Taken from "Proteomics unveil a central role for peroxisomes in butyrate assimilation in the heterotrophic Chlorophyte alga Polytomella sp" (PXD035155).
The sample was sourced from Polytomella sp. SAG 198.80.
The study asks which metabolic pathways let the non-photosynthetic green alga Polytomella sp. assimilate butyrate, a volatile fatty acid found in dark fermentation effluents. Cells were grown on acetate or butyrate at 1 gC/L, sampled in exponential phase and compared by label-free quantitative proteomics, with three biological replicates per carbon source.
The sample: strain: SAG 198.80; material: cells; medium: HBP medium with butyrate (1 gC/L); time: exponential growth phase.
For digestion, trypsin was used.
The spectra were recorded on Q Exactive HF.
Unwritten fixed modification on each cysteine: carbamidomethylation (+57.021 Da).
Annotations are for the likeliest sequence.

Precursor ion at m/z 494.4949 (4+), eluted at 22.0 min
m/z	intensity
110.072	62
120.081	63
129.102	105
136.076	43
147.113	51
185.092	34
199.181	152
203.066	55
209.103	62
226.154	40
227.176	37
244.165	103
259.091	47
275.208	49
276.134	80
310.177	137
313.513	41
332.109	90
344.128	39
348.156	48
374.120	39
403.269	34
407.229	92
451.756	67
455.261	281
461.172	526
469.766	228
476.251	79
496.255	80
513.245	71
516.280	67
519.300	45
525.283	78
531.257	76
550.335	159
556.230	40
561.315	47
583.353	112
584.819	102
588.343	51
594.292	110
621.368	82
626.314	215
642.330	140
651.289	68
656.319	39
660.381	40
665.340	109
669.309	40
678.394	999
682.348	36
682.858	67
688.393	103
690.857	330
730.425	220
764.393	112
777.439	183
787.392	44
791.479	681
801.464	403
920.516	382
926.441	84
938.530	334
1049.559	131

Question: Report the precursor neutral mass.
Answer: Applying (m/z − 1.00728) × 4 yields 1973.950 Da.

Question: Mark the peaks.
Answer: 147.113 (y1 +K), 244.165 (y2 +P), 455.261 (y4 +PN), 583.353 (y5 +K), 730.425 (y6 +F), 801.464 (y7 +A), 938.530 (y8 +H), 469.766 (y8^2+), 313.513 (y8^3+), 519.300 (y9^2+ +V), 584.819 (y10^2+ +M), 642.330 (y11^2+ +D), 690.857 (y12^2+ +P), 764.393 (y13^2+ +F), 129.102 (y1-H2O), 226.154 (y2-H2O), 682.348 (y12-NH3^2+), 531.257 (b5-CH4SO), 461.172 (b8-NH3^2+), 344.128 (internal PDM), 651.289 (internal PDMVHA), 110.072 (immonium H), 120.081 (immonium F)

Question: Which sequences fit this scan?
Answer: DGM(ox)KFPDMVHAFKPNPK
Est. probability: 99%

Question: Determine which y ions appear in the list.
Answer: y1, y2, y4, y5, y6, y7, y8, y9, y10, y11, y12 and y13.

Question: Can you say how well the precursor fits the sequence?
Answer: Error in ppm: +0.7 (calculated m/z 494.4946).